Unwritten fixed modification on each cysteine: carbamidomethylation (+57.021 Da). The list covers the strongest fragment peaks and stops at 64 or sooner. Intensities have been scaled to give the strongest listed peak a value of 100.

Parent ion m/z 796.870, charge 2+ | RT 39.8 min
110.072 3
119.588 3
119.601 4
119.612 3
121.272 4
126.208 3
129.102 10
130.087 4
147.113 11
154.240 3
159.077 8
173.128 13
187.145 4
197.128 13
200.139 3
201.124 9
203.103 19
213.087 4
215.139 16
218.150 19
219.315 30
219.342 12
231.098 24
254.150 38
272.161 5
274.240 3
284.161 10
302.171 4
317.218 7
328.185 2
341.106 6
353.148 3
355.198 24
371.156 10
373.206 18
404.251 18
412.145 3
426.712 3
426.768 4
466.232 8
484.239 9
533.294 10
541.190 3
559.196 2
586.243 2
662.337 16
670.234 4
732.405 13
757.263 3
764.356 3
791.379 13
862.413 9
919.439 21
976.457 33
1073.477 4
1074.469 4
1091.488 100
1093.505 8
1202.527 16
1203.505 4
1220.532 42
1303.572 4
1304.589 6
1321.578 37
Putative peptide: ASITEN[Deamidated]GGAEEESVAK
Reliability: 99%
Competing matches: none close
PTMs: deamidation on N6; Chemical formula: C64H105N17O30; Intensity explained: 78%; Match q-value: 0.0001; Protein: Anon1A4 (Df31, O16043); Location: 40-55; Protein's organism: Drosophila melanogaster; Precursor neutral mass: 1591.725 Da
Matched peaks:
129.102 → y1-H2O
130.087 → y1-NH3
147.113 → y1
159.077 → b2
187.145 → int. IT-CO
197.128 → int. IT-H2O
200.139 → y2-H2O
201.124 → y2-NH3
203.103 → int. TE-CO
213.087 → int. TE-H2O
215.139 → int. IT
218.150 → y2
231.098 → int. TE
254.150 → b3-H2O
272.161 → b3
284.161 → int. SIT-H2O
302.171 → int. SIT
317.218 → y3
355.198 → b4-H2O
373.206 → b4
404.251 → y4
484.239 → b5-H2O
533.294 → y5
662.337 → y6
791.379 → y7
862.413 → y8
919.439 → y9
976.457 → y10
1073.477 → y11-H2O
1074.469 → y11-NH3
1091.488 → y11
1202.527 → y12-H2O
1203.505 → y12-NH3
1220.532 → y12
1303.572 → y13-H2O
1321.578 → y13

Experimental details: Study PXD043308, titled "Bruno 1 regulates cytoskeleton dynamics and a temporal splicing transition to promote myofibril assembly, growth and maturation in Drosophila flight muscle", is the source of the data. Sample: Drosophila melanogaster. Dissected flight muscle (30 flies per sample) processed with iST kit (trypsin); peptides separated on 25 cm C18 nanoLC column, 100 min gradient; Q Exactive HF, data-dependent top-10 acquisition, label-free. Experimental condition: material: flight muscle. Digestion of the proteins employed trypsin. Acquisition: HCD on Q Exactive HF.